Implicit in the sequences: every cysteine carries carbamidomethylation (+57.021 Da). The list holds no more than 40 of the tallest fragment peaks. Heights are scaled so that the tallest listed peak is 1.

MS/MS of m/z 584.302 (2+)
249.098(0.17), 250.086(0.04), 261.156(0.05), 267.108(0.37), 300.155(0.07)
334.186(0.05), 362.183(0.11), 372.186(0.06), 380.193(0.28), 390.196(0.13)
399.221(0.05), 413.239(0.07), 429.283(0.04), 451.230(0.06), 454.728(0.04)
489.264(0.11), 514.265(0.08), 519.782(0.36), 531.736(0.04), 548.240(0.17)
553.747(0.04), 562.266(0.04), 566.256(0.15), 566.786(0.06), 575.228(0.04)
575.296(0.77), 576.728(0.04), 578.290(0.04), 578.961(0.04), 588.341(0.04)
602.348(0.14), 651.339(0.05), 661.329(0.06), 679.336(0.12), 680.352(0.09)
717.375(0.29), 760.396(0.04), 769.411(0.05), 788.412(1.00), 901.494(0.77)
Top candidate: EHIADIVEGGK, very strong
Calculated mass: 1166.5932 Da; Explained intensity: 88%; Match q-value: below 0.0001; Measured neutral mass: 1166.589 Da
Peak annotations: 261.156 [y3]; 390.196 [y4]; 489.264 [y5]; 602.348 [y6]; 717.375 [y7]; 788.412 [y8]; 901.494 [y9]; 519.782 [y10^2+]; 267.108 [b2]; 380.193 [b3]; 451.230 [b4]; 566.256 [b5]; 679.336 [b6]; 372.186 [y4-H2O]; 249.098 [b2-H2O]; 362.183 [b3-H2O]; 548.240 [b5-H2O]; 661.329 [b6-H2O]; 760.396 [b7-H2O]; 651.339 [a6]; 575.296 [parent-H2O^2+]; 300.155 [internal IAD]; 399.221 [internal ADIV]; 413.239 [internal IADI]

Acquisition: Sample source (organism): Flavobacterium sp. F52. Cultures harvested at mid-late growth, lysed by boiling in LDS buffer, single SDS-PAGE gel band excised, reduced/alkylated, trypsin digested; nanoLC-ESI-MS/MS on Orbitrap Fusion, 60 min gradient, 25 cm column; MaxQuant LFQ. Recorded for this sample: strain: DSM2064 (UW101); material: whole cells; medium: minimal A medium with xyloglucan. Digestion was done with trypsin. Instrument = Orbitrap Fusion.